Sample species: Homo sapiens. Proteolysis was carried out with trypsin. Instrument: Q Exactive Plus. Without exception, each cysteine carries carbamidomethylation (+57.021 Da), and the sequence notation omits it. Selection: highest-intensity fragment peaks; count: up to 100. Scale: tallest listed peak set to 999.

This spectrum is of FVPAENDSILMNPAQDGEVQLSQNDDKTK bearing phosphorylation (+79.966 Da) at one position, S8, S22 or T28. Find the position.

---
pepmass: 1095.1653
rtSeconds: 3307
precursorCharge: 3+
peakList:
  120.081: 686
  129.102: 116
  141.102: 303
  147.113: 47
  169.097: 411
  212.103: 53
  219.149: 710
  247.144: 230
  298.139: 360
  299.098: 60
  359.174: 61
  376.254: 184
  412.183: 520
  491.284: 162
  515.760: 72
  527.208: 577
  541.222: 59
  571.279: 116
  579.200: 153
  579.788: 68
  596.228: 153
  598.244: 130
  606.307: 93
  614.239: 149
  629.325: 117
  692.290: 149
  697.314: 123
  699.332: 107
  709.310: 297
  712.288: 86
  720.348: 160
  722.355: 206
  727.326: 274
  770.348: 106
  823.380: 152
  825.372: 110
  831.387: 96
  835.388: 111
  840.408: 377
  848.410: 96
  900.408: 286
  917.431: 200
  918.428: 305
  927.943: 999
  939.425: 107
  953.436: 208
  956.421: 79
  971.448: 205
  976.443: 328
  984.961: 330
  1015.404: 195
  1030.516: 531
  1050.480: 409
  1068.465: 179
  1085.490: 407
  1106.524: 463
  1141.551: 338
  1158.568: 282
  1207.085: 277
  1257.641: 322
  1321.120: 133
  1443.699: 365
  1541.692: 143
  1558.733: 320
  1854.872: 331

The evidence from y3 at 376.254, y4 at 491.284 and y6 at 720.348 fits S22 and not T28. Ion evidence (y8 at 1015.404 and y13 at 1541.692) fits S22, not S8. With the modification at S22, the peptide reads FVPAENDSILMNPAQDGEVQLS[Phospho]QNDDKTK.

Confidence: firm
Annotation: 120.081 is immonium F, 129.102 is y1-H2O, 141.102 is PA-CO internal, 147.113 is y1, 169.097 is PA internal, 212.103 is NP internal, 219.149 is a2, 247.144 is b2, 298.139 is PAE internal, 359.174 is LMN internal, 376.254 is y3, 412.183 is PAEN internal, 491.284 is y4, 515.760 is y9-H3PO4²⁺, 527.208 is PAEND internal, 579.788 is y10-H3PO4²⁺, 598.244 is PAQDGE internal, 606.307 is y5, 614.239 is PAENDS internal, 629.325 is y11-H3PO4²⁺, 720.348 is y6, 722.355 is y13-H3PO4²⁺, 831.387 is y7-NH3, 848.410 is y7, 917.431 is y8-H3PO4, 927.943 is y17-H3PO4²⁺, 956.421 is b9-NH3, 984.961 is y18-H3PO4²⁺, 1015.404 is y8, 1030.516 is y9-H3PO4, 1050.480 is y19-H3PO4²⁺, 1158.568 is y10-H3PO4, 1207.085 is y22-H3PO4²⁺, 1257.641 is y11-H3PO4, 1443.699 is y13-H3PO4, 1541.692 is y13, 1558.733 is y14-H3PO4, 1854.872 is y17-H3PO4